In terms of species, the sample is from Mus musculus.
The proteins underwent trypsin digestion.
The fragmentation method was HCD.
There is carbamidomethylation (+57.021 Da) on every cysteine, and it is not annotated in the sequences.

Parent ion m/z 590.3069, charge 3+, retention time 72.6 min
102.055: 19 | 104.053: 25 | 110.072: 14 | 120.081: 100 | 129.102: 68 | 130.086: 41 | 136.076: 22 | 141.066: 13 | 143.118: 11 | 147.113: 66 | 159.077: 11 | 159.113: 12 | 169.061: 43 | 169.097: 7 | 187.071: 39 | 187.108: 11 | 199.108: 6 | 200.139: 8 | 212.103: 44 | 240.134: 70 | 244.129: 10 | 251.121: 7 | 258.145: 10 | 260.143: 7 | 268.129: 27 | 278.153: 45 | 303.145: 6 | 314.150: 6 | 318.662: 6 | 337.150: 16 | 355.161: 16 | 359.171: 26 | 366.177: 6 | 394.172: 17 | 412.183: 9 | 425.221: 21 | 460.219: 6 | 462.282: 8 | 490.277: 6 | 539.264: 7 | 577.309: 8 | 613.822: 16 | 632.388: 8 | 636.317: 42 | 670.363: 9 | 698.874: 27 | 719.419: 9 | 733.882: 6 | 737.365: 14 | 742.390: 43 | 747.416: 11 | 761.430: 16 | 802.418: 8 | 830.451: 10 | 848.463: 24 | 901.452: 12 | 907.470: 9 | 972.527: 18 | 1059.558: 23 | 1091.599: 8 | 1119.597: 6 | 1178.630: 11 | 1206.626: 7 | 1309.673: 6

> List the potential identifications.
EGVSGLYRGITPNFMK (prob. 99%)

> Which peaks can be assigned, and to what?
120.081 [immonium F], 129.102 [y1-H2O], 147.113 [y1], 278.153 [y2], 212.103 [int(PN)], 742.390 [y13++], 169.061 [b2-H2O], 636.317 [y5], 130.086 [y1-NH3], 187.071 [b2], 698.874 [y12++], 268.129 [b3-H2O], 359.171 [int(PNF)], 104.053 [immonium M], 136.076 [immonium Y], 425.221 [y3], 102.055 [a1], 613.822 [y10++], 355.161 [b4-H2O], 737.365 [y6], 159.113 [int(VS-CO)], 901.452 [b9-H2O], 159.077 [a2], 187.108 [int(VS)], 258.145 [a3], 244.129 [int(GVS)], 670.363 [y11++], 412.183 [b5-H2O], 907.470 [y8], 260.143 [y2-H2O], 539.264 [y4], 169.097 [int(VS-H2O)], 733.882 [y13-NH3++], 318.662 [y5++], 490.277 [int(GLYR)], 460.219 [int(TPNF)], 199.108 [int(TP)]

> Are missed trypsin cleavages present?
After R8; 1 in total.

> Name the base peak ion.
Peak m/z 120.081 -> immonium F: the immonium ion of phenylalanine.

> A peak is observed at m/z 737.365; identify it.
That peak, m/z 737.365, is y6: the last 6 residues (TPNFMK), charge 1+.